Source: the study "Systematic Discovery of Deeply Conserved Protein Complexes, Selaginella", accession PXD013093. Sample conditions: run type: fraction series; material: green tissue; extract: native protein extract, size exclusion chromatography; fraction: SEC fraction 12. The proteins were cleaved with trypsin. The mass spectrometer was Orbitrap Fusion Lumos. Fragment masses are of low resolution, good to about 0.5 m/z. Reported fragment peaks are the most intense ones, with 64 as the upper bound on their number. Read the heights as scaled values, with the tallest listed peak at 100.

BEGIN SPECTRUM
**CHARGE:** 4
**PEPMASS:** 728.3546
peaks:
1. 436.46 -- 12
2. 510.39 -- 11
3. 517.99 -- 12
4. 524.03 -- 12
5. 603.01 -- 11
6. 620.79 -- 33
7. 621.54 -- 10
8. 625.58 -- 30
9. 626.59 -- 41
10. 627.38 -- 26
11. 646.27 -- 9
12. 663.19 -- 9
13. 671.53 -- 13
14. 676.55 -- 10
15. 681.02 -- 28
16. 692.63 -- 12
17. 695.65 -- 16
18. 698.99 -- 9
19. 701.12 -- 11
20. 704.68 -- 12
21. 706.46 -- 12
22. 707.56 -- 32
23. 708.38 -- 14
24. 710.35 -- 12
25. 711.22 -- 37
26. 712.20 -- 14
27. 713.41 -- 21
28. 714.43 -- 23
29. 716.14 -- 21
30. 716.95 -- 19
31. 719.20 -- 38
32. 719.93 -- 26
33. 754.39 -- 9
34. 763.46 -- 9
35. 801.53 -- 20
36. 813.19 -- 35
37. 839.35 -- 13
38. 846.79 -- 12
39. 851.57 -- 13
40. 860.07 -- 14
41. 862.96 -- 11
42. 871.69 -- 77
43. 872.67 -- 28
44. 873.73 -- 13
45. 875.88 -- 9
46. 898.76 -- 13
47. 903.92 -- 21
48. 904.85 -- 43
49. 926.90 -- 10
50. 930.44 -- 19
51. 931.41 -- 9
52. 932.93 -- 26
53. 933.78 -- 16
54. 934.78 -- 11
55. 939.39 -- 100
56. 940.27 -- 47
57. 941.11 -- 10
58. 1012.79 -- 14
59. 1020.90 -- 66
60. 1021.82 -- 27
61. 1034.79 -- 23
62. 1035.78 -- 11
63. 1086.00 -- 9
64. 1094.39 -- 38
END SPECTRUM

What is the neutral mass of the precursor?
Neutral mass: 2909.389 Da; formula: (m/z − 1.00728) × 4.

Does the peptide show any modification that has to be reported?
No, there is none to report.

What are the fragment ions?
- b17++, 939.39
- y7, 871.69
- b18++, 1020.90
- b17+++, 626.59
- b19++, 1094.39
- y5, 625.58
- y7 13C, 872.67
- y8, 1034.79
- b16++, 903.92
- b15++, 846.79
- y8 13C, 1035.78
- y4, 510.39

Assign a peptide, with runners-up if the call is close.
{"LSVQYHPDKNPDPEANAYFVDYISK": "confident"}

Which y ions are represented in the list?
y4, y5, y7 and y8.

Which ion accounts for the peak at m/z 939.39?
That peak, m/z 939.39, is b17++: the first 17 residues (LSVQYHPDKNPDPEANA), charge 2+.